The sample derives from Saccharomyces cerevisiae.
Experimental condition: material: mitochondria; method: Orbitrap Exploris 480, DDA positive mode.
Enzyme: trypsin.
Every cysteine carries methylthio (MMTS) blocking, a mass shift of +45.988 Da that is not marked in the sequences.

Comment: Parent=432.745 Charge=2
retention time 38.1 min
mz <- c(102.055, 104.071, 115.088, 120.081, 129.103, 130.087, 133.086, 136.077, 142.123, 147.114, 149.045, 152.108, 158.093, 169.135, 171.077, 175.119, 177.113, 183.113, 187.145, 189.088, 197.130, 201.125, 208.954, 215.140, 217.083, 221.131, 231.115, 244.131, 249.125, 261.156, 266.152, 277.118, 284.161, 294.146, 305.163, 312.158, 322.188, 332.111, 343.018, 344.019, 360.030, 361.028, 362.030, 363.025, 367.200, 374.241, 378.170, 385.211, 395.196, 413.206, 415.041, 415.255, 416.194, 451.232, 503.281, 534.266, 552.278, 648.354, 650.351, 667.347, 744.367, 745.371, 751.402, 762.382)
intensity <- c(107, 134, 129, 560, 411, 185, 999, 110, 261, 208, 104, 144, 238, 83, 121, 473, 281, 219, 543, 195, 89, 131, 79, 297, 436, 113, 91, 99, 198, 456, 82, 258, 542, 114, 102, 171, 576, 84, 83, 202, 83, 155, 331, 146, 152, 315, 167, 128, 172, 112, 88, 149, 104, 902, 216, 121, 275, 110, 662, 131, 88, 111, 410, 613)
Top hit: LTFEINK [highly likely]
Monoisotopic mass: 863.4753 Da
Bonds covered: 6 of 6
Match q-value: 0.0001
Stretches of unproven order: none
Interpreted peaks: immonium E (102.055); immonium F (120.081); y1-H2O+ (129.103); y1-NH3+ (130.087); y1+ (147.114); a2+ (187.145); b2-H2O+ (197.130); b2+ (215.140); y2-NH3+ (244.131); y2+ (261.156); y6-H2O++ (367.200); y3+ (374.241); y4+ (503.281); y5+ (650.351); y6+ (751.402)